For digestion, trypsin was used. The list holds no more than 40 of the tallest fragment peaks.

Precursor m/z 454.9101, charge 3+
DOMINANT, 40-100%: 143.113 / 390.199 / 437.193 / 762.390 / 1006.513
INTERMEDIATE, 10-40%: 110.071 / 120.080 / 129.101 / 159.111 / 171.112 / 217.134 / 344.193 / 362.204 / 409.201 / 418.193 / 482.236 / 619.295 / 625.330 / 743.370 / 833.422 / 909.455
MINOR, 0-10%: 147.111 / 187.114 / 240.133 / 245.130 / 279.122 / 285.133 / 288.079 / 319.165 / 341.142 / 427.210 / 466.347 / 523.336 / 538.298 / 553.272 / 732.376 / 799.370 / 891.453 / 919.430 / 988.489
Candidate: GISVPFHSSYLR 0.99
Precursor error: -0.5 ppm | Backbone bonds with an ion: 6 of 11 | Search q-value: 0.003
Identified fragments:
110.07 → H immonium
120.08 → F immonium
171.11 → b2
240.13 → b3-H2O
538.30 → y4
625.33 → y5
762.39 → y6
891.45 → y7-H2O
909.46 → y7
1006.51 → y8